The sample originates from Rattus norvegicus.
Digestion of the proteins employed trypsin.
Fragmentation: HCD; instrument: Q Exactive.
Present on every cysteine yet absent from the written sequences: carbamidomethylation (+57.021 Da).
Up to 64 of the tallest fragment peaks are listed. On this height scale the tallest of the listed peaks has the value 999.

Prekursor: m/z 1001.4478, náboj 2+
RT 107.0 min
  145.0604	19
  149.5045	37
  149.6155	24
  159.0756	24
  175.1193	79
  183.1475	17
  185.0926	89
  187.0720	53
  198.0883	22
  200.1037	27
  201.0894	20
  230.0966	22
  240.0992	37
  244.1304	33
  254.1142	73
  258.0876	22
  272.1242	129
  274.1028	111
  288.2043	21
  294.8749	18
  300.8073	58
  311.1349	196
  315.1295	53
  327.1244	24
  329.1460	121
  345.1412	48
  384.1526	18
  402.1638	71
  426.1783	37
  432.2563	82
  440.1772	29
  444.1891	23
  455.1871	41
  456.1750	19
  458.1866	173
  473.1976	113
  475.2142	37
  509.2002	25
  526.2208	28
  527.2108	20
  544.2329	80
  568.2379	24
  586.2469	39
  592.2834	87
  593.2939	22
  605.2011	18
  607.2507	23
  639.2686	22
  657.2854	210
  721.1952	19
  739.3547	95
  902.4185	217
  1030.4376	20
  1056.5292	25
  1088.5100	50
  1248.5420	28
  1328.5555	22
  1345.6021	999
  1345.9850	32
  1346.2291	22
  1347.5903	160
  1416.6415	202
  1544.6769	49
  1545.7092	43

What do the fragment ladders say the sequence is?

The precursor at m/z 1001.4478 with charge 2+ has a neutral mass of 2000.881 Da.

From the C-terminus, the y series, with water plus one proton (19.018) as its origin:
y1 175.1193: +156.1015 = R
y2 288.2043: +113.0850 = L/I
y4 432.2563: +144.0520 = possibly G + S (order not shown)
y5 592.2834: +160.0271 = C(+57.02)
y6 739.3547: +147.0713 = F
y7 902.4185: +163.0638 = Y
y ion 1088.5100: +186.0915 = possibly W, or S + V (order not shown)
y ion 1248.5420: +160.0320 = C(+57.02)
y ion 1345.6021: +97.0601 = P
y ion 1416.6415: +71.0394 = A
Last y ion to whole peptide (MH+): 585.25 = residues not identified by this step

b-ion series, N-terminus onward, starting at 1.007 (a proton):
b2 185.0926: +184.0853 = possibly P + S (order not shown)
b3 272.1242: +87.0316 = S
b4 329.1460: +57.0218 = G
b5 458.1866: +129.0406 = E
b6 586.2469: +128.0603 = Q
b7 657.2854: +71.0385 = A

Combined: <gap 184.0853>SGEQAPC<gap 186.0915>YFC<gap 144.0520>LR. These steps give only the mass of each gap. Each L may be isoleucine.

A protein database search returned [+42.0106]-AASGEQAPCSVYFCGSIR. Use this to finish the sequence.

[+42.0106]-AA accounts for the 184.0853 gap (calc. 184.085).
SV accounts for the 186.0915 gap (calc. 186.100).
GS accounts for the 144.0520 gap (calc. 144.053).
Peptide mass: 2000.872 Da (calculated).

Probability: 99%
Matched peaks: 145.0604: SG internal | 159.0756: AS internal | 175.1193: y1 | 185.0926: b2 | 187.0720: GE internal | 200.1037: QA internal | 244.1304: a3 | 254.1142: b3-H2O | 272.1242: b3 | 274.1028: SGE internal | 288.2043: y2 | 311.1349: b4-H2O | 315.1295: GEQ internal | 329.1460: b4 | 345.1412: ASGE internal | 402.1638: SGEQ internal | 432.2563: y4 | 440.1772: b5-H2O | 444.1891: PCSV internal | 458.1866: b5 | 568.2379: b6-H2O | 586.2469: b6 | 592.2834: y5 | 607.2507: PCSVY internal | 639.2686: b7-H2O | 657.2854: b7 | 739.3547: y6 | 902.4185: y7 | 1088.5100: y9 | 1248.5420: y10 | 1328.5555: y11-NH3 | 1345.6021: y11 | 1416.6415: y12 | 1544.6769: y13